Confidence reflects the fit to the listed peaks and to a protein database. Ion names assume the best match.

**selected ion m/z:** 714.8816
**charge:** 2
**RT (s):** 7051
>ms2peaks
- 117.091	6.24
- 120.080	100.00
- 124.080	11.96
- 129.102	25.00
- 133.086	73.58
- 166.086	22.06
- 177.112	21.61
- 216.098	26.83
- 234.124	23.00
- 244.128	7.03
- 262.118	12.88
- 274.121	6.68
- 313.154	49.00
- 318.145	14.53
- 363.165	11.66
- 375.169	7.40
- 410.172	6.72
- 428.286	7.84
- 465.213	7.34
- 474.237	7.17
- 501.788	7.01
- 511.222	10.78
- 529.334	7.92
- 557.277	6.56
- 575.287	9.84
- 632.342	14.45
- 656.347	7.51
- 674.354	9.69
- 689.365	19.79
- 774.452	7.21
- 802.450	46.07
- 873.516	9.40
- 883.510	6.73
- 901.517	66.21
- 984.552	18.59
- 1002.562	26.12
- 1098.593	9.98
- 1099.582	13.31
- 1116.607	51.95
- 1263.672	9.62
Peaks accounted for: 166.086 [y1 +F] | 313.154 [y2 +F] | 428.286 [b4] | 529.334 [b5 +T] | 689.365 [b6 +C[Carbamidomethyl]] | 802.450 [b7 +L] | 901.517 [b8 +V] | 1002.562 [b9 +T] | 501.788 [b9++] | 1116.607 [b10 +N] | 1263.672 [b11 +F] | 632.342 [b11++] | 410.172 [y3-NH3] | 511.222 [y4-NH3] | 883.510 [b8-H2O] | 984.552 [b9-H2O] | 1098.593 [b10-H2O] | 1099.582 [b10-NH3] | 774.452 [a7] | 873.516 [a8] | 216.098 [int TN] | 234.124 [int NF-CO] | 262.118 [int NF] | 274.121 [int C[Carbamidomethyl]L] | 363.165 [int TNF] | 375.169 [int LTC[Carbamidomethyl]] | 474.237 [int TC[Carbamidomethyl]LV] | 120.080 [Imm-F]
Putative IDs:
1) KVSLTC[Carbamidomethyl]LVTNFF (confidence 99%)
Formula: C66H105N15O18S | Precursor error: +0.3 ppm | Cleavages seen: 8 of 11 | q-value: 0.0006 | Termini: one end was not made by the enzyme

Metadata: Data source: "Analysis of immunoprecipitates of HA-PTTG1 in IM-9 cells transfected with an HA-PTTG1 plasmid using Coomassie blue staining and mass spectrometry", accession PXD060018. The sample under study is from Homo sapiens. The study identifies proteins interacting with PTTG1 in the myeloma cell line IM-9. Proteins were digested with trypsin. MS instrument: LTQ Orbitrap | fragmentation: HCD.